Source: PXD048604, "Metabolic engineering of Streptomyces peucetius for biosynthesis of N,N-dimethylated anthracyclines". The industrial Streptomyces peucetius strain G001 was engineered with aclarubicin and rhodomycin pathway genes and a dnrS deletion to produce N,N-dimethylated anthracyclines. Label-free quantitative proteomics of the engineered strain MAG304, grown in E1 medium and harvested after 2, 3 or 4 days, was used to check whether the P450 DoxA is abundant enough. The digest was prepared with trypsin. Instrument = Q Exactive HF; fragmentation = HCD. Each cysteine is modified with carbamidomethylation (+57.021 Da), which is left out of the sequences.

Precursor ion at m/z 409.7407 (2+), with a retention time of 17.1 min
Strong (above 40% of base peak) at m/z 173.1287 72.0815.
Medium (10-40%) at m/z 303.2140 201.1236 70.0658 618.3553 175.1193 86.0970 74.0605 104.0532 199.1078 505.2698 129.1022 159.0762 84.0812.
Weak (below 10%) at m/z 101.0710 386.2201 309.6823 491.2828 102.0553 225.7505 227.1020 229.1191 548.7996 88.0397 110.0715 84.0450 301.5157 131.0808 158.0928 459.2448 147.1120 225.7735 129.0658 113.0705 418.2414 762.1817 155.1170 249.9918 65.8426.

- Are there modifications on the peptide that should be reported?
  No.

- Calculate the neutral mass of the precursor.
  817.467 Da, obtained as 2 × (m/z − 1.00728).

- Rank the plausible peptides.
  {"TVLSDKR": "99%"}

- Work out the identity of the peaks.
  m/z 175.1193: y1
m/z 303.2140: y2
m/z 418.2414: y3
m/z 505.2698: y4
m/z 618.3553: y5
m/z 309.6823: y5^2+
m/z 201.1236: b2
m/z 158.0928: y1-NH3
m/z 74.0605: a1
m/z 173.1287: a2
m/z 72.0815: imm(V)
m/z 84.0812: imm(K-NH3)
m/z 86.0970: imm(L/I)
m/z 88.0397: imm(D)